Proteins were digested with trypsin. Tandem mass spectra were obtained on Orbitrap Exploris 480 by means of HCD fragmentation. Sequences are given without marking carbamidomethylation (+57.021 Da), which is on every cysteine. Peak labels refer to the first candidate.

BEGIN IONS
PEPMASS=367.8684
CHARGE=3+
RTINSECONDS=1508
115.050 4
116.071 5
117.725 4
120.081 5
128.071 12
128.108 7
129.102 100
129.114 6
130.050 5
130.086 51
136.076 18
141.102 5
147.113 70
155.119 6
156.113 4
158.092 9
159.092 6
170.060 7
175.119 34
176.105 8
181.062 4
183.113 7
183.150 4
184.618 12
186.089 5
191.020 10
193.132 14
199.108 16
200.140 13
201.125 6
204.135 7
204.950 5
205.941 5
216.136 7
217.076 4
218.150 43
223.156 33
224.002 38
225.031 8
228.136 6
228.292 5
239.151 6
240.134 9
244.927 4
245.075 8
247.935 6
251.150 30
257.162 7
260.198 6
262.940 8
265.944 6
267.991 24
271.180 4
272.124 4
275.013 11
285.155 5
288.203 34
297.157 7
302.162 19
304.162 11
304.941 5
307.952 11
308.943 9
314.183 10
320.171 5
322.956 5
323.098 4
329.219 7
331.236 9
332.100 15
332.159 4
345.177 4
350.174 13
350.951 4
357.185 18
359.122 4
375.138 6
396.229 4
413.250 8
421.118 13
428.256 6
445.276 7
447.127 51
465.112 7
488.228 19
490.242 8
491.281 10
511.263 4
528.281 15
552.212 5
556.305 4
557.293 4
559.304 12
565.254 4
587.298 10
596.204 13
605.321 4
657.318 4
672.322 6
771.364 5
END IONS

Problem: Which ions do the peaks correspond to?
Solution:
m/z 120.081: b2-18^2+
m/z 129.102: y1-18
m/z 130.086: y1-17
m/z 147.113: y1
m/z 200.140: y2-18
m/z 201.125: y2-17
m/z 218.150: y2
m/z 239.151: b2-18
m/z 240.134: b2-17
m/z 257.162: b2
m/z 272.124: internal GVD
m/z 285.155: internal QGV
m/z 297.157: b3-17
m/z 314.183: b3
m/z 331.236: y3
m/z 345.177: y6^2+
m/z 359.122: internal DEN
m/z 396.229: b4-17
m/z 413.250: b4
m/z 428.256: y4-17
m/z 445.276: y4
m/z 528.281: b5
m/z 556.305: y5-18
m/z 557.293: y5-17
m/z 657.318: b6
m/z 672.322: y6-17
m/z 771.364: b7

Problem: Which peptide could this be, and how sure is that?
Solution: KQGVDENIAK
ID confidence: 99%

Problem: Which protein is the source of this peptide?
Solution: Calnexin (A0A8R1WHT7), residues 78 to 87.